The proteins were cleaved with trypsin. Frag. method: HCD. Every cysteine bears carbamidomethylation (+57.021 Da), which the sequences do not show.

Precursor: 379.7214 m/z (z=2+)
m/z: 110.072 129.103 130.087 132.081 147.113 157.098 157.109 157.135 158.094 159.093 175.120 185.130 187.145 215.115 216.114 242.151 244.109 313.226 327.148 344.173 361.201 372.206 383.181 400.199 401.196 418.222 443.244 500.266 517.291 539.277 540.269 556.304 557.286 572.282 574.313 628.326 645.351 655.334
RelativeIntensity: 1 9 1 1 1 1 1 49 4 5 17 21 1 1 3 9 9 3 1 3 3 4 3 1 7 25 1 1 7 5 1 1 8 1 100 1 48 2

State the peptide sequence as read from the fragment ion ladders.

The precursor at m/z 379.7214, charge 2+, has a neutral mass of 757.428 Da.

y series, reading in from the C-terminus, initial value water plus a proton (19.018):
y1 175.120: +156.102 = R
y2 361.201: +186.081 = W
y3 418.222: +57.021 = G
y4 517.291: +99.069 = V
y5 574.313: +57.022 = G
y6 645.351: +71.038 = A
Delta mass, final y ion to intact peptide (MH+): 113.08 = L/I

Take a proton (1.007) as the start and read the b series from the N-terminus:
b2 185.130: +184.123 = a gap consistent with A + L/I
b3 242.151: +57.021 = G

Matched to LAGVGWR, 757.424 Da calc. Telling L from I takes more than these masses.

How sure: almost certain, 99%
Explained peaks:
175.12	y1
361.20	y2
418.22	y3
517.29	y4
574.31	y5
645.35	y6
185.13	b2
242.15	b3
157.11	y1-H2O
158.09	y1-NH3
344.17	y2-NH3
401.20	y3-NH3
500.27	y4-NH3
557.29	y5-NH3
628.33	y6-NH3
157.14	a2
129.10	int(GV-CO)
157.10	int(GV)
216.11	int(GW-CO)
244.11	int(GW)
400.20	int(GVGW)
159.09	W immonium